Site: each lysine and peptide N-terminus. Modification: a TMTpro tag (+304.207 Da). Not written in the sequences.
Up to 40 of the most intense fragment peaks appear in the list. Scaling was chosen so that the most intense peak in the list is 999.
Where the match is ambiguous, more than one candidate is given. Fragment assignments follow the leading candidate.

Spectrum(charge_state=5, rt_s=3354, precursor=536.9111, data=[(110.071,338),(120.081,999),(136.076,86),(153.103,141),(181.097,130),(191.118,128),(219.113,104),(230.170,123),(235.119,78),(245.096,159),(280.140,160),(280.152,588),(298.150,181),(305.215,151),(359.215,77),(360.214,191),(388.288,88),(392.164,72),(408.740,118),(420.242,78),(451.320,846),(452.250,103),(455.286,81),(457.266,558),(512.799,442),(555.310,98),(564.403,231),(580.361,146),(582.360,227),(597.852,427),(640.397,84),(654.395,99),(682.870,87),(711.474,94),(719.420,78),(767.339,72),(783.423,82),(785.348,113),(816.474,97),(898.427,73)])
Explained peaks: 451.320 is y1, 582.360 is y2, 719.420 is y3, 360.214 is y3++, 816.474 is y4, 408.740 is y4++, 457.266 is y5++, 420.242 is b1, 455.286 is b3++, 512.799 is b4++, 597.852 is b6++, 654.395 is b7++, 191.118 is int(AF-CO), 219.113 is int(AF), 235.119 is int(PH), 110.071 is imm(H), 120.081 is imm(F), 305.215 is whole tag
Sequence: N[Deamidated]GKDLGLAFEIPPHMK
Confidence: near certain, 99%
Could also be: -
Molecular formula: C104[13C]21H201N23[15N]6O32S; Error: -1.8 ppm; Share of listed intensity explained: 63%; Backbone bonds with an ion: 10 of 15; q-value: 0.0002; Protein match: ATP-dependent RNA helicase DDX1 (DDX1, Q92499); Location: 208-223; Taxon: Homo sapiens; Neutral mass: 2679.519 Da; Order not shown by the fragments: G2-K3, L5-G6, A8-I11

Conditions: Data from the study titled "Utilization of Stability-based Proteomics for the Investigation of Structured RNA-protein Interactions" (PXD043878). This sample is of Homo sapiens origin. Digestion was done with trypsin. How were the spectra acquired? On Orbitrap Exploris 480, using HCD.